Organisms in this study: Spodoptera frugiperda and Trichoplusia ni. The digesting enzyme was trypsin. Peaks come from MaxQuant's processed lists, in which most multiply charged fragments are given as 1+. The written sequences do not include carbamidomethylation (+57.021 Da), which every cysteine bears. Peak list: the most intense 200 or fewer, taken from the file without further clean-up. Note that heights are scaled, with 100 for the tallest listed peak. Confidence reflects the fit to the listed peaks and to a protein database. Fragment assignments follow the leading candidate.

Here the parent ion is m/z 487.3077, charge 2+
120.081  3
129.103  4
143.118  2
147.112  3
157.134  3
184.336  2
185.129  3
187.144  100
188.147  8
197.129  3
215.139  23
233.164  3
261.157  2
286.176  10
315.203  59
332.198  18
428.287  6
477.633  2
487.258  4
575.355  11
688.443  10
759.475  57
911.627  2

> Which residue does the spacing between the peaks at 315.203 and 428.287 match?
They sit 113.084 apart, and that matches leucine or isoleucine (L/I) (residue mass 113.084).

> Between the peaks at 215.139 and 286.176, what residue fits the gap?
Gap of 71.037 observed, consistent with residue mass 71.037 for alanine (A).

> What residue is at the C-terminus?
Lysine, i.e. K.

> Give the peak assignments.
{"120.08": "Imm-F", "129.10": "y1-H2O", "147.11": "y1", "157.13": "internal-IA-CO", "185.13": "internal-IA", "187.14": "a2", "188.15": "a2 M+1", "197.13": "b2-H2O", "215.14": "b2", "286.18": "b3", "315.20": "y3", "332.20": "internal-AIF", "428.29": "y4", "575.36": "y5", "688.44": "y6", "759.48": "y7"}

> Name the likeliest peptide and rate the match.
#1 TIAIFLPAK (prob. 99%)

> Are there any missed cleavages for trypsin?
Missed sites: 0.